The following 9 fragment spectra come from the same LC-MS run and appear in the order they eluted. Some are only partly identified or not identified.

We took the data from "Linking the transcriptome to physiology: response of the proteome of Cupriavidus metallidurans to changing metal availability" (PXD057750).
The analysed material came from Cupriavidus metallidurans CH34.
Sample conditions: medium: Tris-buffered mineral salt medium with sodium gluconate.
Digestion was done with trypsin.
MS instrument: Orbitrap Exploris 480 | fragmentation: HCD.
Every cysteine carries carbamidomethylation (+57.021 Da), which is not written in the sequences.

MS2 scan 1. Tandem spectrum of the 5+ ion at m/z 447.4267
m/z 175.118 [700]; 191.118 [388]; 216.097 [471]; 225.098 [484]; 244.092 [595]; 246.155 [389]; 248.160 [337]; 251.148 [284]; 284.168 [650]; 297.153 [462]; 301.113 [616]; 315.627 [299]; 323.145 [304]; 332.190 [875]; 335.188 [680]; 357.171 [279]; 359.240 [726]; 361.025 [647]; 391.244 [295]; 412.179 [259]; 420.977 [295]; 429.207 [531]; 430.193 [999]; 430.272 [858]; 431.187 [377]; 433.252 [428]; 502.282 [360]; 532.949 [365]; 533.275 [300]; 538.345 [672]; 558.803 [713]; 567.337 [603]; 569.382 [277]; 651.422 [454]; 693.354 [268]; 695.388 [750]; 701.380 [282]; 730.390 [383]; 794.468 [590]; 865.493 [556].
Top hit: GAFNM[Oxidation]THGATLGGHAVQHAIAR
Confidence: 0.90
Elemental formula: C95H149N33O28S
Monoisotopic mass: 2232.0971 Da
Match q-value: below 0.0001
Measured neutral mass: 2232.097 Da
Fragment matches: 430.272 = y4, 695.388 = y6, 359.240 = y3, 558.803 = y11(2+), 175.118 = y1, 284.168 = y5(2+), 567.337 = y5, 794.468 = y7, 865.493 = y8, 433.252 = y8(2+), 246.155 = y2, 323.145 = int GGHA, 701.380 = y14(2+)

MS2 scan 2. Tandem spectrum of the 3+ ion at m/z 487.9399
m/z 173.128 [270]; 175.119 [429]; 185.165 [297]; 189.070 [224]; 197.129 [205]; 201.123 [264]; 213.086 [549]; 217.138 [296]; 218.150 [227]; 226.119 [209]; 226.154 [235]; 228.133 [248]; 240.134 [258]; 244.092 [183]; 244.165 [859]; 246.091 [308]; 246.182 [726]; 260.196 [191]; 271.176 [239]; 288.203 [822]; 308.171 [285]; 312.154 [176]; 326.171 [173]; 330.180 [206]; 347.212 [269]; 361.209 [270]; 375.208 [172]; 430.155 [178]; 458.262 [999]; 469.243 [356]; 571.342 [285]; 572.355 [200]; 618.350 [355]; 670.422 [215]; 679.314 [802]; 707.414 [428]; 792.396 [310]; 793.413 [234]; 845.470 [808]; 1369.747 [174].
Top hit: VAHEQNLVLPDVK
Confidence: 0.99
Elemental formula: C65H108N18O20
Monoisotopic mass: 1460.7987 Da
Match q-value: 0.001
Measured neutral mass: 1460.798 Da
Fragment matches: 458.262 = y4, 679.314 = b6, 246.182 = y2, 792.396 = b7, 308.171 = b3, 571.342 = y5, 361.209 = y3, 670.422 = y6, 312.154 = int PDV, 326.171 = int LPD

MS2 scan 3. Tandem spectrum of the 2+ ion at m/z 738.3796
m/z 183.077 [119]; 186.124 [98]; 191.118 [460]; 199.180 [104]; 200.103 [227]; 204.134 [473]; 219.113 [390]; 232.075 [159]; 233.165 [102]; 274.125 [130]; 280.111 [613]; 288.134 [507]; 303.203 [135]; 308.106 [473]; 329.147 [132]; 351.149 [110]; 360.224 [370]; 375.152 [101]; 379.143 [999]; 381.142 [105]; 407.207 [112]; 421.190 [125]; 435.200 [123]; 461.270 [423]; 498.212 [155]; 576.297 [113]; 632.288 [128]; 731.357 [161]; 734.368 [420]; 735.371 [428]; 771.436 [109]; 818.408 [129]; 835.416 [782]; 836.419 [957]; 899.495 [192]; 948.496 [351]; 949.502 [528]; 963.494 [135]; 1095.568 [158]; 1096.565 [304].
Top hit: AQEAIQAELM[Oxidation]SIR
Confidence: 0.90
Elemental formula: C61H106N18O22S
Monoisotopic mass: 1474.7450 Da
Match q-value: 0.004
Measured neutral mass: 1474.745 Da
Fragment matches: 200.103 = b2, 899.495 = y8-CH4SO, 963.494 = y8, 329.147 = b3, 818.408 = y7-NH3, 183.077 = b2-NH3, 771.436 = y7-CH4SO
Probable second peptide in the scan: FACFITGTDTGVGK, charge 2, m/z 737.36; its peaks: 204.134 = y2, 219.113 = b2, 303.203 = y3, 360.224 = y4, 379.143 = b3, 461.270 = y5, 576.297 = y6, 734.368 = y8, 835.416 = y9, 948.496 = y10, 1095.568 = y11

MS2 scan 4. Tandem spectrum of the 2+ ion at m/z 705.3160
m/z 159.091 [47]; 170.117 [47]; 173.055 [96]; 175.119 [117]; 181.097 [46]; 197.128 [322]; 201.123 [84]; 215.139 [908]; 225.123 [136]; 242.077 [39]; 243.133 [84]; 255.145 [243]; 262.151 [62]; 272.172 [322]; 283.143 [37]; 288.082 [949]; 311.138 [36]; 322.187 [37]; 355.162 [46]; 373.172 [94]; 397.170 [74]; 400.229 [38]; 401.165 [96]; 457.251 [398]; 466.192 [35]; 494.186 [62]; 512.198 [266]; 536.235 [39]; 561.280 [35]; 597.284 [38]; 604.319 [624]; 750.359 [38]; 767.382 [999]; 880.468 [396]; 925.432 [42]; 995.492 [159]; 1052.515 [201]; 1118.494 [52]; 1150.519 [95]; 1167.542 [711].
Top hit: YQANWADEWAR
Confidence: 0.90
Elemental formula: C64H84N18O19
Monoisotopic mass: 1408.6160 Da
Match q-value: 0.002
Measured neutral mass: 1408.617 Da
Fragment matches: 175.119 = y1, 1118.494 = y9, 159.091 = immonium W, 561.280 = y4

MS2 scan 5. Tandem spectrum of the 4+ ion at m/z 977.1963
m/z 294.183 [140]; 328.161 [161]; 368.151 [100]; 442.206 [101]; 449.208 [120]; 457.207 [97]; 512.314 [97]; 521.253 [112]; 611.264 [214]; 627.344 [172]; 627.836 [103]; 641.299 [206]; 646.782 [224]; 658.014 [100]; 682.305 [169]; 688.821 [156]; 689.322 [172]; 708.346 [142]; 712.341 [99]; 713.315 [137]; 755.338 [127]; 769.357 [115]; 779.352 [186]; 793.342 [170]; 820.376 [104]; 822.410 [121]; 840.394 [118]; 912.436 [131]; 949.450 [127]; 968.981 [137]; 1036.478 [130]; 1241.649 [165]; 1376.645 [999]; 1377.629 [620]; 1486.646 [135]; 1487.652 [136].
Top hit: VYADMQAQAGEGAAAGAGAAGGAQQQAQPQDDNVVDAEFK
Confidence: 0.60
Measured neutral mass: 3904.756 Da
Fragment matches: 1376.645 = y12, 779.352 = b7, 689.322 = y12(2+) 13C, 328.161 = int QAQ, 688.821 = y12(2+), 708.346 = y6, 294.183 = y2, 1487.652 = y13-NH3, 1036.478 = y9, 449.208 = b4

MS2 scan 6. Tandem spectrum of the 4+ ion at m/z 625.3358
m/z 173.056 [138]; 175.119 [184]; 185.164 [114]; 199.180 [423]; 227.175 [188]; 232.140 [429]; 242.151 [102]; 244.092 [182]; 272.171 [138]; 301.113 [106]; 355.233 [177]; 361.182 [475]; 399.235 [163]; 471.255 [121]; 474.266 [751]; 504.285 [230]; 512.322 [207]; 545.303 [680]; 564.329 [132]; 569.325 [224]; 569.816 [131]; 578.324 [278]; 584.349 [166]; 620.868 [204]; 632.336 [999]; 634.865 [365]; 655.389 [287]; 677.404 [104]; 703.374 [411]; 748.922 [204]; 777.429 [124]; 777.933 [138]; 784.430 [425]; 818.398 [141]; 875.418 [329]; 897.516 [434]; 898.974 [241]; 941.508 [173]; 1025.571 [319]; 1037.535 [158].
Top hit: RIEIGKENTIIIDGAGDASAIEGR
Confidence: 0.90
Elemental formula: C105H180N32O38
Monoisotopic mass: 2497.3136 Da
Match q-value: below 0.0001
Measured neutral mass: 2497.314 Da
Fragment matches: 632.336 = y6, 474.266 = y4, 545.303 = y5, 361.182 = y3, 232.140 = y2, 199.180 = int II-CO, 703.374 = y7, 875.418 = y9, 512.322 = b4, 227.175 = int II, 175.119 = y1, 244.092 = int EN, 399.235 = b3, 818.398 = y8, 173.056 = int DG, 301.113 = int DGAG

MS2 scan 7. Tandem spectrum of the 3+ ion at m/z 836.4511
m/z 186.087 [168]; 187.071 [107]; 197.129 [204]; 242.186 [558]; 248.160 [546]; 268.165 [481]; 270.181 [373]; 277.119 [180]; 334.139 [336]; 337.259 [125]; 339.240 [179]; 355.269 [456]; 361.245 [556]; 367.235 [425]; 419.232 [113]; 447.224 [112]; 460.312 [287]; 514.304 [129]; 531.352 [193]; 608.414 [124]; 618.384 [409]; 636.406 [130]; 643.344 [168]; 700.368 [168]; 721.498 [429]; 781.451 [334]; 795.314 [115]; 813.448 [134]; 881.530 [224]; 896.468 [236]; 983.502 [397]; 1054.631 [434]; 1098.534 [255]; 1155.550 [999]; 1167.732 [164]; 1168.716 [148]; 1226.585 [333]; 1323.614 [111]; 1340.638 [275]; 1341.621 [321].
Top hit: IPVAVFEGINAGDSDYSAVITKLK
Confidence: 0.60
Measured neutral mass: 2506.331 Da
Fragment matches: 242.186 = y2-H2O, 813.448 = b8

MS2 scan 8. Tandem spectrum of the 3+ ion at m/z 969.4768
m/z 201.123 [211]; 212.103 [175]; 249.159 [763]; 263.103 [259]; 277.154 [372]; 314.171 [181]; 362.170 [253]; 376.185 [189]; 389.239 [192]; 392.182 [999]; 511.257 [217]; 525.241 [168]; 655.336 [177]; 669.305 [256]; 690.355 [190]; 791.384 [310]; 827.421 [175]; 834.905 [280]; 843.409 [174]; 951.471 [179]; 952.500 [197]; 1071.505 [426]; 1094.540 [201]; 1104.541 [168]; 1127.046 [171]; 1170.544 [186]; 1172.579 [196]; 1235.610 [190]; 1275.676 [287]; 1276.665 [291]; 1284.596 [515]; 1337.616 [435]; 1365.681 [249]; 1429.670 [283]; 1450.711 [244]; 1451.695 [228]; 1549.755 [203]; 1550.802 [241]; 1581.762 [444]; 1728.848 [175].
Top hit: YLDFVQGWAVNALGHSNEGM[Oxidation]IQALEK
Confidence: 0.60
Measured neutral mass: 2905.409 Da
Fragment matches: 392.182 = b3, 249.159 = a2, 277.154 = b2, 1429.670 = y13, 362.170 = int DFV, 1365.681 = y13-CH4SO, 389.239 = y3, 376.185 = int LDF, 314.171 = int ALE, 827.421 = b15-H2O(2+)

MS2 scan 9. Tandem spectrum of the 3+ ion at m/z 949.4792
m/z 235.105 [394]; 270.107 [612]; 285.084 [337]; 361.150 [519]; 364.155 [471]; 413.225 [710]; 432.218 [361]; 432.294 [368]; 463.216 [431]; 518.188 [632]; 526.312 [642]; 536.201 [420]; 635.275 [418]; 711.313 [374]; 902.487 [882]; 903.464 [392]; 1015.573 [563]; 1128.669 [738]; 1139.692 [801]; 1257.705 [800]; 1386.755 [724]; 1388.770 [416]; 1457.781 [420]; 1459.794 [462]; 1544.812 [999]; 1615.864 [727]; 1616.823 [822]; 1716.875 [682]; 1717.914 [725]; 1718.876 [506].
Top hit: GDSFEVIGPDLTASAEELLNYVLTHR
Confidence: 0.99
Elemental formula: C126H196N32O43
Monoisotopic mass: 2845.4134 Da
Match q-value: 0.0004
Measured neutral mass: 2845.416 Da
Fragment matches: 1544.812 = y13, 902.487 = y7, 1257.705 = y10, 1128.669 = y9, 1615.864 = y14, 1386.755 = y11, 413.225 = y3, 1716.875 = y15, 526.312 = y4, 518.188 = b5-H2O, 270.107 = int GPD, 1015.573 = y8, 364.155 = int SFE, 536.201 = b5, 1457.781 = y12, 635.275 = b6